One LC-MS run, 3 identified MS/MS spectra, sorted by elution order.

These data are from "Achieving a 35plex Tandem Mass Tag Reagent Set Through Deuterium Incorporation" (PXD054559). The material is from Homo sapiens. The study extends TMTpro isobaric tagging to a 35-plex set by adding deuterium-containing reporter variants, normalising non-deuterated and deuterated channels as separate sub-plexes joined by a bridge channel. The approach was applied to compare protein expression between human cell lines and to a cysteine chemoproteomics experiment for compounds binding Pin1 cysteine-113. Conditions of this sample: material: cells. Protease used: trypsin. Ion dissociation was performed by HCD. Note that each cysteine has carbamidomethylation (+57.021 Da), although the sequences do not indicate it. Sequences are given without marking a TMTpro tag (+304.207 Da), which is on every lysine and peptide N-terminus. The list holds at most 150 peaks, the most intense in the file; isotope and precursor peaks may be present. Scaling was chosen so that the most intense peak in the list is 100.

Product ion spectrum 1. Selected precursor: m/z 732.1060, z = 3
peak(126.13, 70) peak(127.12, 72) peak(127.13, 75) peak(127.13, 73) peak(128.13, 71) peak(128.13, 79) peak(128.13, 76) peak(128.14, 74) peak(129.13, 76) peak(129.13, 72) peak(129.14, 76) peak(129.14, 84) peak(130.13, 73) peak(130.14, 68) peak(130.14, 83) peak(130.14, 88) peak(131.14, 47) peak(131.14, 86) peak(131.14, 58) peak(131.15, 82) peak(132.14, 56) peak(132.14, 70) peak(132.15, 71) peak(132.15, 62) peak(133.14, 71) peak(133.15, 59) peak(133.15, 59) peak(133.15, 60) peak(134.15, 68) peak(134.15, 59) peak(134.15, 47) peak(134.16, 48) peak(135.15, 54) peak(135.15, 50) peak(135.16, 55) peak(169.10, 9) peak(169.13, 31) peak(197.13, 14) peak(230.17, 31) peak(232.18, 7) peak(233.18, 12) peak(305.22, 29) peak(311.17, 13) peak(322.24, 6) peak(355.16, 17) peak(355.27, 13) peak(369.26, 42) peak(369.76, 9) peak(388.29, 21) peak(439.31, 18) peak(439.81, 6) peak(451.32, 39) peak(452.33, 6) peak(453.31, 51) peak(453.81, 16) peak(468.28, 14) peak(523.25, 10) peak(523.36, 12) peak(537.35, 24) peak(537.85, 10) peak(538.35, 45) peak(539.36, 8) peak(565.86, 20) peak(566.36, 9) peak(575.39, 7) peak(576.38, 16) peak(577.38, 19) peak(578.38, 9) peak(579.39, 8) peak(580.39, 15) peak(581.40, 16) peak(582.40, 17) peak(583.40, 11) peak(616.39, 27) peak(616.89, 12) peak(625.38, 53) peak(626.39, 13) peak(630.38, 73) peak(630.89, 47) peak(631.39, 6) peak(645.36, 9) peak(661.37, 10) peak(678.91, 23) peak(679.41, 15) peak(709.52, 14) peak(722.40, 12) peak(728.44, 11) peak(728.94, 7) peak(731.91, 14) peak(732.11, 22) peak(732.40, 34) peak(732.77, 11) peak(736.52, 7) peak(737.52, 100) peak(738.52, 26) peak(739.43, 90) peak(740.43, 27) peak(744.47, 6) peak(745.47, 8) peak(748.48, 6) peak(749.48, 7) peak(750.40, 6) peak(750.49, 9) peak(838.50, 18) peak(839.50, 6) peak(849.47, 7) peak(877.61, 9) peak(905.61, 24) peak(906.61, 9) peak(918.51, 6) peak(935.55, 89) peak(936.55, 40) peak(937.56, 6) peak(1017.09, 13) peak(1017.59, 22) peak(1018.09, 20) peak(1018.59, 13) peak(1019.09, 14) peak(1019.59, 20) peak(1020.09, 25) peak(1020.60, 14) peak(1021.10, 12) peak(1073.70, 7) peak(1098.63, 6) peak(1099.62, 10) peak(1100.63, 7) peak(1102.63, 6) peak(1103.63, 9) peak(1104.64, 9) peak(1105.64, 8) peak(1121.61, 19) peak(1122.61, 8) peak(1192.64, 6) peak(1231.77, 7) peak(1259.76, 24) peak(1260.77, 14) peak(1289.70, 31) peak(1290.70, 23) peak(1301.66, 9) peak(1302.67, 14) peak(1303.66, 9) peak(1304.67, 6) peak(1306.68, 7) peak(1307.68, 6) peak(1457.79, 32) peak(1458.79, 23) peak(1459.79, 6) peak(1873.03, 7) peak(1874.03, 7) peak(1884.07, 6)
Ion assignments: 451.32 = y1 +K; 538.35 = y2 +S; 625.38 = y3 +S; 739.43 = y4 +N; 838.50 = y5 +V; 935.55 = y6 +P; 468.28 = y6++; 1121.61 = y8 +GE; 1192.64 = y9 +A; 1289.70 = y10 +P; 645.36 = y10++; 1457.79 = y12 +PA; 737.52 = b1 +K; 369.26 = b1++; 905.61 = b3 +PA; 453.31 = b3++; 1073.70 = b5 +PA; 537.35 = b5++; 565.86 = b6++ +G; 1259.76 = b7 +E; 630.38 = b7++; 678.91 = b8++ +P; 728.44 = b9++ +V; 722.40 = y4-NH3; 709.52 = a1; 877.61 = a3; 1231.77 = a7; 732.11 = precursor+++; 169.10 = internal-PA; 169.13 = internal-PV-CO; 197.13 = internal-PV; 311.17 = internal-PVN; 355.16 = internal-PAGE; 523.25 = internal-PAPAGE; 305.22 = cleaved tag; 126.13 = reporter ion; 127.12 = reporter ion; 127.13 = reporter ion; 127.13 = reporter ion; 128.13 = reporter ion; 128.13 = reporter ion; 128.13 = reporter ion; 128.14 = reporter ion; 129.13 = reporter ion; 129.13 = reporter ion; 129.14 = reporter ion; 129.14 = reporter ion; 130.13 = reporter ion; 130.14 = reporter ion; 130.14 = reporter ion; 130.14 = reporter ion; 131.14 = reporter ion; 131.14 = reporter ion; 131.14 = reporter ion; 131.15 = reporter ion; 132.14 = reporter ion; 132.14 = reporter ion; 132.15 = reporter ion; 132.15 = reporter ion; 133.14 = reporter ion; 133.15 = reporter ion; 133.15 = reporter ion; 133.15 = reporter ion; 134.15 = reporter ion; 134.15 = reporter ion; 134.15 = reporter ion; 134.16 = reporter ion; 135.15 = reporter ion; 135.15 = reporter ion; 135.16 = reporter ion; 369.76 = b1++ isotope; 452.33 = y1 isotope; 453.81 = b3++ isotope; 537.85 = b5++ isotope; 539.36 = y2 isotope; 566.36 = b6++ isotope; 626.39 = y3 isotope; 630.89 = b7++ isotope; 679.41 = b8++ isotope; 728.94 = b9++ isotope; 738.52 = b1 isotope; 740.43 = y4 isotope; 839.50 = y5 isotope; 906.61 = b3 isotope; 936.55 = y6 isotope; 937.56 = y6 2nd isotope; 1122.61 = y8 isotope; 1260.77 = b7 isotope; 1290.70 = y10 isotope; 1458.79 = y12 isotope; 1459.79 = y12 2nd isotope
Proposed peptide: KPAPAGEPVNSSK, 99%
Calculated mass: 2193.2939 Da | Protein match: Histone-lysine N-methyltransferase, H3 lysine-79 specific (DOT1L, Q8TEK3) | Neutral mass: 2193.296 Da

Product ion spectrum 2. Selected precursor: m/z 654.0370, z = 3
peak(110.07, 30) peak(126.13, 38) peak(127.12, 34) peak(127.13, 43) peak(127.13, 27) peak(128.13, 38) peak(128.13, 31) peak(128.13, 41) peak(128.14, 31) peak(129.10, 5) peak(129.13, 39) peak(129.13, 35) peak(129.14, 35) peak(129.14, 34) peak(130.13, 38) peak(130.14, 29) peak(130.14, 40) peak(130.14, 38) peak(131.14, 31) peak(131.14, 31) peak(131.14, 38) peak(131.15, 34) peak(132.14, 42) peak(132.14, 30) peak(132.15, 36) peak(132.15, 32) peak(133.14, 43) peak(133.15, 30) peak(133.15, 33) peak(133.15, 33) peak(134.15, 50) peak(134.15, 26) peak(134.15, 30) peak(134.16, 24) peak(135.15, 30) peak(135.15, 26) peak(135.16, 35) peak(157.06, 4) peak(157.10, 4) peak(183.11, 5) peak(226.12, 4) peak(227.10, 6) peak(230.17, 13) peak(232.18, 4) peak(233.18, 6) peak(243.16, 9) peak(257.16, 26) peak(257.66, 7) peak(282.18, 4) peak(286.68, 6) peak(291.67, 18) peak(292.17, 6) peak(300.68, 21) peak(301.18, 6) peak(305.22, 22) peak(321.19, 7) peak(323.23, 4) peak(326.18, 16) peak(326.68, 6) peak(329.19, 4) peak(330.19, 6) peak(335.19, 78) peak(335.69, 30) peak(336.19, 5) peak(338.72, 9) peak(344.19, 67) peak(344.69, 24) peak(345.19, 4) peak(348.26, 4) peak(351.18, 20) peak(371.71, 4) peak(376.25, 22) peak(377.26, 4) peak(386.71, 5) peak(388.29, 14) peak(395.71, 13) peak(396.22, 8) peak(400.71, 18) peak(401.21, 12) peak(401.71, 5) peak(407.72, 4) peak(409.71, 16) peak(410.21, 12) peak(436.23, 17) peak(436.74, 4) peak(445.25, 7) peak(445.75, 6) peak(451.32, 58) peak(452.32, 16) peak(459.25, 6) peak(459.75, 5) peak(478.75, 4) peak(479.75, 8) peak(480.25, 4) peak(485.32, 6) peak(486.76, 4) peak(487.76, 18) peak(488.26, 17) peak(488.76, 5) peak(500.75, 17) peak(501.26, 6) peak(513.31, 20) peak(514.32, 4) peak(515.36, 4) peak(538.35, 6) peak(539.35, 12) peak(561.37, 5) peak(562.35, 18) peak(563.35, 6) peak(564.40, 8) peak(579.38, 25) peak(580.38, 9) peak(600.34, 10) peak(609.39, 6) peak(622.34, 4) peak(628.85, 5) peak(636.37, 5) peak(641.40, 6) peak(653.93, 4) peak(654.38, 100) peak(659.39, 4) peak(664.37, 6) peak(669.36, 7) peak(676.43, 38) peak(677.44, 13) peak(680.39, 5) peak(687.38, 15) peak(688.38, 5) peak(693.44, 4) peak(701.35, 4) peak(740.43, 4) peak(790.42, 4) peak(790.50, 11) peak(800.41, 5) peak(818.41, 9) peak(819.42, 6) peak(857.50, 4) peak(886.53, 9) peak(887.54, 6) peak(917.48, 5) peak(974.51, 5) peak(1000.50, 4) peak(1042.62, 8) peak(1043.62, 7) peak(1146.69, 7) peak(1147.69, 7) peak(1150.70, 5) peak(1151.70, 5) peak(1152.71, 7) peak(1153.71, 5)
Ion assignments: 451.32 = y1 +K; 564.40 = y2 +I; 693.44 = y3 +E; 790.50 = y4 +P; 701.35 = b4; 351.18 = b4++; 407.72 = b5++ +L; 436.23 = b6++ +G; 1000.50 = b7 +E; 500.75 = b7++; 110.07 = Imm-H; 305.22 = cleaved tag; 126.13 = reporter ion; 127.12 = reporter ion; 127.13 = reporter ion; 127.13 = reporter ion; 128.13 = reporter ion; 128.13 = reporter ion; 128.13 = reporter ion; 128.14 = reporter ion; 129.13 = reporter ion; 129.13 = reporter ion; 129.14 = reporter ion; 129.14 = reporter ion; 130.13 = reporter ion; 130.14 = reporter ion; 130.14 = reporter ion; 130.14 = reporter ion; 131.14 = reporter ion; 131.14 = reporter ion; 131.14 = reporter ion; 131.15 = reporter ion; 132.14 = reporter ion; 132.14 = reporter ion; 132.15 = reporter ion; 132.15 = reporter ion; 133.14 = reporter ion; 133.15 = reporter ion; 133.15 = reporter ion; 133.15 = reporter ion; 134.15 = reporter ion; 134.15 = reporter ion; 134.15 = reporter ion; 134.16 = reporter ion; 135.15 = reporter ion; 135.15 = reporter ion; 135.16 = reporter ion; 436.74 = b6++ isotope; 452.32 = y1 isotope; 501.26 = b7++ isotope
Proposed peptide: GHSDLGEVAPEIK, 99%
Calculated mass: 1959.0922 Da | Protein match: Up-regulator of cell proliferation (URGCP, Q8TCY9) | Neutral mass: 1959.089 Da

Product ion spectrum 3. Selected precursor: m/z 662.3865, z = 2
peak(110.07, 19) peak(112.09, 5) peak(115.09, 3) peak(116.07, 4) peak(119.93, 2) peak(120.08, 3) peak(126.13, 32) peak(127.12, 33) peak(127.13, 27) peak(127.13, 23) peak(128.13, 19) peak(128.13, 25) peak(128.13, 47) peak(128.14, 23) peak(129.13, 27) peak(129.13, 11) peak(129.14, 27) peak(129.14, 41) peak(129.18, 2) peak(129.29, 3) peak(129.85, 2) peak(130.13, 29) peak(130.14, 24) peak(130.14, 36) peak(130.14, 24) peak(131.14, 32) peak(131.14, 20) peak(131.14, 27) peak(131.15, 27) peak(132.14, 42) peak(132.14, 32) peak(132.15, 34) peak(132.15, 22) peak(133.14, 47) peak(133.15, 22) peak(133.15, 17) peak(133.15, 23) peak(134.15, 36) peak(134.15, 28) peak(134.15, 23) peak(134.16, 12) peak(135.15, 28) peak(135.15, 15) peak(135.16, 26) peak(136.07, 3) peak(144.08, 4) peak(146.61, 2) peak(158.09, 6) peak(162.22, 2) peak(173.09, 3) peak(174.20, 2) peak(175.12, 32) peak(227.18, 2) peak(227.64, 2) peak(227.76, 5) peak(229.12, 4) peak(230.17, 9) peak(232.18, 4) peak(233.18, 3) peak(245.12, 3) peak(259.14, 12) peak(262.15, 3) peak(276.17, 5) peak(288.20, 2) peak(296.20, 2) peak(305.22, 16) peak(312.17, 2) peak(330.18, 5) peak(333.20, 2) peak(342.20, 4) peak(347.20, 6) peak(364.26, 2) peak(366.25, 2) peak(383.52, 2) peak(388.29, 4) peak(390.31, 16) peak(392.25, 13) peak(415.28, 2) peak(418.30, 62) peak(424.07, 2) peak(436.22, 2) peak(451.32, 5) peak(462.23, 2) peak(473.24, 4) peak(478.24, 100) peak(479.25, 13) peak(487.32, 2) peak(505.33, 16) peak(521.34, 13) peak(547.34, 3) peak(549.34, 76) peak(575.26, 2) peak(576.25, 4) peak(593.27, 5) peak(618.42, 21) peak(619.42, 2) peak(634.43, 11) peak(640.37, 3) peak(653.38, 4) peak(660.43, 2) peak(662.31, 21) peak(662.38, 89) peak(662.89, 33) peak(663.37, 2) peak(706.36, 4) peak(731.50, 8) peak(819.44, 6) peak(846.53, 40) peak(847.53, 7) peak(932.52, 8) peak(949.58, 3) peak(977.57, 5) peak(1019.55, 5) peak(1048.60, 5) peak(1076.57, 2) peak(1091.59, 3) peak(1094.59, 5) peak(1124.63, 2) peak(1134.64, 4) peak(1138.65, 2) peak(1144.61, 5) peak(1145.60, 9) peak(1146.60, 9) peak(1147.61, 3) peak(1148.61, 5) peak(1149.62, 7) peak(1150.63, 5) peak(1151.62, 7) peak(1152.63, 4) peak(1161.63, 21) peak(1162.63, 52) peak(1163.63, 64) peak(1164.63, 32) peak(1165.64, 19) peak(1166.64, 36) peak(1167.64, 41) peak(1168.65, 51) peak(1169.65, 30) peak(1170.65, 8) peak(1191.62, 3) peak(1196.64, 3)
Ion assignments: 175.12 = y1 +R; 276.17 = y2 +T; 347.20 = y3 +A; 478.24 = y4 +M; 593.27 = y5 +D; 706.36 = y6 +L; 819.44 = y7 +L; 932.52 = y8 +I; 392.25 = b1 +S; 505.33 = b2 +I; 618.42 = b3 +L; 731.50 = b4 +L; 846.53 = b5 +D; 977.57 = b6 +M; 1048.60 = b7 +A; 158.09 = y1-NH3; 259.14 = y2-NH3; 330.18 = y3-NH3; 575.26 = y5-H2O; 576.25 = y5-NH3; 487.32 = b2-H2O; 364.26 = a1; 949.58 = a6; 653.38 = precursor-H2O++; 342.20 = internal-LLD; 112.09 = Imm-R-NH3; 305.22 = cleaved tag; 126.13 = reporter ion; 127.12 = reporter ion; 127.13 = reporter ion; 127.13 = reporter ion; 128.13 = reporter ion; 128.13 = reporter ion; 128.13 = reporter ion; 128.14 = reporter ion; 129.13 = reporter ion; 129.13 = reporter ion; 129.14 = reporter ion; 129.14 = reporter ion; 130.13 = reporter ion; 130.14 = reporter ion; 130.14 = reporter ion; 130.14 = reporter ion; 131.14 = reporter ion; 131.14 = reporter ion; 131.14 = reporter ion; 131.15 = reporter ion; 132.14 = reporter ion; 132.14 = reporter ion; 132.15 = reporter ion; 132.15 = reporter ion; 133.14 = reporter ion; 133.15 = reporter ion; 133.15 = reporter ion; 133.15 = reporter ion; 134.15 = reporter ion; 134.15 = reporter ion; 134.15 = reporter ion; 134.16 = reporter ion; 135.15 = reporter ion; 135.15 = reporter ion; 135.16 = reporter ion; 479.25 = y4 isotope; 619.42 = b3 isotope; 847.53 = b5 isotope
Proposed peptide: SILLDMATR, 99%
Calculated mass: 1322.7553 Da | Neutral mass: 1322.758 Da